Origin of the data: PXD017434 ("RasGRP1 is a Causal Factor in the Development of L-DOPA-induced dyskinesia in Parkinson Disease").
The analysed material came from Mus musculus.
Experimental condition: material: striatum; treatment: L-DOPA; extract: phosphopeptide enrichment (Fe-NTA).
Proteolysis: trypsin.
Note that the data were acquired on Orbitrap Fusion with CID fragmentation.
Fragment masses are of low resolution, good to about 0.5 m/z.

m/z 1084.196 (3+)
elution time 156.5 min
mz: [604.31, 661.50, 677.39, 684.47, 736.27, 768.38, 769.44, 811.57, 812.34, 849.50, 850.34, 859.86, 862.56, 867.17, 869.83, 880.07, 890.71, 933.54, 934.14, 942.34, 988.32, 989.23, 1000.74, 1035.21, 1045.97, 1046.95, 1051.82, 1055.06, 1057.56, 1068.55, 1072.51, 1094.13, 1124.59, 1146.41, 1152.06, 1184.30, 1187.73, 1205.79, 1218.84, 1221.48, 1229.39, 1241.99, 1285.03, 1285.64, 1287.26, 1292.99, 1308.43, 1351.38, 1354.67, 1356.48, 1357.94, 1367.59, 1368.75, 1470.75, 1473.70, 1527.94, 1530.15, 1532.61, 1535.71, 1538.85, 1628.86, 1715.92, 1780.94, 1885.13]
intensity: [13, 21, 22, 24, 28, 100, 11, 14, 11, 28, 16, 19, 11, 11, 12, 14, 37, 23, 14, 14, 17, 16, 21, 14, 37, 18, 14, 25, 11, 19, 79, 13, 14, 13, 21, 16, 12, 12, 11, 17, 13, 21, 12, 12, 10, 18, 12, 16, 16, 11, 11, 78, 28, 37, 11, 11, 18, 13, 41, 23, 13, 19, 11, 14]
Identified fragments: y5 661.50, y8 +PTE 988.32, y11 +PTT[+79.9663] 1367.59, y11++ 684.47, y13 +PA 1535.71, y15++ +TS 862.56, y16 +G 1780.94, y16++ 890.71, y19++ +TQV 1055.06, y23++ 1241.99, b12 1470.75, b13 +G 1527.94, b14 +T 1628.86, b15 +S 1715.92, b27++ 1538.85, y19-H2O++ 1045.97, b8-NH3 1068.55, b9-H2O 1124.59, b11-NH3 1354.67, b15-H2O++ 849.50, b17-H2O++ 933.54, b24-H2O++ 1351.38, b5 or y13++ 768.38, parent-H3PO4+++ 1051.82, y11 isotope 1368.75
What it could be:
* [+229.1629]-LLTPNPGYGTQVGTSPAPTT[+79.9663]PTEEEDLR (prob. 0.70)
* [+229.1629]-LLTPNPGYGTQVGTSPAPT[+79.9663]TPTEEEDLR (prob. 0.10)
* [+229.1629]-LLTPNPGYGTQVGTSPAPTTPT[+79.9663]EEEDLR (prob. 0.10)
Same sequence; the site is what is uncertain.
Protein's organism: Mus musculus
Neutral mass: 3249.566 Da